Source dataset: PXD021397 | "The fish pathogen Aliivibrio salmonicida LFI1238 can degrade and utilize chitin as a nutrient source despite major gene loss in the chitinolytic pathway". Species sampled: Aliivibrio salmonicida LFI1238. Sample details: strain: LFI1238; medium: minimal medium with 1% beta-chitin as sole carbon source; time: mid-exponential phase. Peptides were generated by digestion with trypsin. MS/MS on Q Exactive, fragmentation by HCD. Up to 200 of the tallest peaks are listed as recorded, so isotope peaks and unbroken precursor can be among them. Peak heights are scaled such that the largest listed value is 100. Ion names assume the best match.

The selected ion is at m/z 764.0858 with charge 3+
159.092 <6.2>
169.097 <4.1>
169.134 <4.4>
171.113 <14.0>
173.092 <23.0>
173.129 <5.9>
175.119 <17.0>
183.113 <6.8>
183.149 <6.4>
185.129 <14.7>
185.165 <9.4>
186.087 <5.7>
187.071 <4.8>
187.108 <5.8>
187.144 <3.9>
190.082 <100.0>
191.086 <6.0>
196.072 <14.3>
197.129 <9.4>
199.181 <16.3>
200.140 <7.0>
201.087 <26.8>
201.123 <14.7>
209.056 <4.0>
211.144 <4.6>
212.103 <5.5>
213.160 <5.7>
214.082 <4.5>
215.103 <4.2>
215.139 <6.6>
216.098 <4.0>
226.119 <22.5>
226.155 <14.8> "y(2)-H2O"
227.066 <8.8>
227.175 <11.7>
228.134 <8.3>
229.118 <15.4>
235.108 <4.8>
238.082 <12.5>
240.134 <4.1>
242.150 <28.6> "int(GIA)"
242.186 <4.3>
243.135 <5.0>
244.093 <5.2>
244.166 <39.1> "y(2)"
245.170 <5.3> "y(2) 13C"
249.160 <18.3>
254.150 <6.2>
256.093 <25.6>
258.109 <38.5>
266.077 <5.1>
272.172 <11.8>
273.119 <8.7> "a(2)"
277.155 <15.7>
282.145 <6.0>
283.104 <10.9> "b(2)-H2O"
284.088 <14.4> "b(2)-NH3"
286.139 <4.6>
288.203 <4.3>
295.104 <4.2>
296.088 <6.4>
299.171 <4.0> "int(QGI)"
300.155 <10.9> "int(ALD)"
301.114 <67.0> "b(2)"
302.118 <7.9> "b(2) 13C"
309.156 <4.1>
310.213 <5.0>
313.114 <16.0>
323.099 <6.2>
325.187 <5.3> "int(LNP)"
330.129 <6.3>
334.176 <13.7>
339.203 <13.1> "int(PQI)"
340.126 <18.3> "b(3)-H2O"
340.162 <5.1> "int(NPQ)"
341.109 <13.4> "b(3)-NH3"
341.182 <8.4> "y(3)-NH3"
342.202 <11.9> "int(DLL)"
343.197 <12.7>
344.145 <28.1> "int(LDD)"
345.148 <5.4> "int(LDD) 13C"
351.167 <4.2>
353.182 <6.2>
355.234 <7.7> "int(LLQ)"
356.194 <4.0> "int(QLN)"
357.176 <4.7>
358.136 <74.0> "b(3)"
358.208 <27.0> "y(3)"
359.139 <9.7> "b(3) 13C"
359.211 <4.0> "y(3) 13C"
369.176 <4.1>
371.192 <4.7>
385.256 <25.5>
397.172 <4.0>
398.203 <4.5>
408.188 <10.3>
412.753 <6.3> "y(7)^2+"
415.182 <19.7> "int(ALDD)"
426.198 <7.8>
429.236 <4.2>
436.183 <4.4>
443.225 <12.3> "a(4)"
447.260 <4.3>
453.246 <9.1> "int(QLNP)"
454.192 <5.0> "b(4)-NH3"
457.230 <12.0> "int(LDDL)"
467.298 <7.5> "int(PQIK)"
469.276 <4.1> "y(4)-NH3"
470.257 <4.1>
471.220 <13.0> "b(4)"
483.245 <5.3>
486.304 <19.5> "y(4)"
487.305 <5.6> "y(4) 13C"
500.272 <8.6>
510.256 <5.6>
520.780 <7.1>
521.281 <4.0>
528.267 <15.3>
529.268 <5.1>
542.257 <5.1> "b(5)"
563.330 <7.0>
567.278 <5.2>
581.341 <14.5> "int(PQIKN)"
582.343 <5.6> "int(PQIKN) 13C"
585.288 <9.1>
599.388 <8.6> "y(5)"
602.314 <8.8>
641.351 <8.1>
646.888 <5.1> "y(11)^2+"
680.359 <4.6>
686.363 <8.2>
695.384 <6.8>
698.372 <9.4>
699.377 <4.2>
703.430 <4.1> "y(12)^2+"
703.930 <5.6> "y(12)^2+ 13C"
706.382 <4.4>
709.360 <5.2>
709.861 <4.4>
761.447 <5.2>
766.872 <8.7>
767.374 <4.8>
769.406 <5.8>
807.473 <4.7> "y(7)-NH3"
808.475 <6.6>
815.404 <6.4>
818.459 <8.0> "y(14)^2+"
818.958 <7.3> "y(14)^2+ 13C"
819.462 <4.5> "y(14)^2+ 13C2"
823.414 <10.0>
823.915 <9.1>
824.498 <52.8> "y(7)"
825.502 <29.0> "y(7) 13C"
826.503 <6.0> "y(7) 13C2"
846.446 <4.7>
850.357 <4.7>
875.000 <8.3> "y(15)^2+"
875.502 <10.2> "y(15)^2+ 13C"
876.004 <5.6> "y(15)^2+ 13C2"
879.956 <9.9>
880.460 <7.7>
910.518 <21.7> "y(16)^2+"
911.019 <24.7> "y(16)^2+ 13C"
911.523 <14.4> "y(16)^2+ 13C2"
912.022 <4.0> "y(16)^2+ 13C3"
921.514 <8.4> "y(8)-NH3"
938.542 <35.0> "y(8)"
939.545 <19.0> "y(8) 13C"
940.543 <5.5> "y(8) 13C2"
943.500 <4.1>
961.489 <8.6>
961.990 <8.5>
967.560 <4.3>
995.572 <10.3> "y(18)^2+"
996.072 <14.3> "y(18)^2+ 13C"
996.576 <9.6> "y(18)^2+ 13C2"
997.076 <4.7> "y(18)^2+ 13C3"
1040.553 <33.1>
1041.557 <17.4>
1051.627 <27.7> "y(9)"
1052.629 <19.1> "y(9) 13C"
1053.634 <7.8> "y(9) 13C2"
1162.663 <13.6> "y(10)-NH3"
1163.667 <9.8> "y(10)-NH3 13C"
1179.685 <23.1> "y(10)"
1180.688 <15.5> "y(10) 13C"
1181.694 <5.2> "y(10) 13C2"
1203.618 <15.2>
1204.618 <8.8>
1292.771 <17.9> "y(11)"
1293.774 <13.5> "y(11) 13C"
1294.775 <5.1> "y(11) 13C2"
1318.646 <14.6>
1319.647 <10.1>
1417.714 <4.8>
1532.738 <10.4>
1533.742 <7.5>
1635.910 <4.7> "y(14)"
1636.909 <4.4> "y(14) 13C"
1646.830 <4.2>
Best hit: (cam)-DQGIALDDLLQLNPQIKNPK (60%); else D(cam)QGIALDDLLQLNPQIKNPK (10%); else none of these (30%)
Neutral mass: 2289.236 Da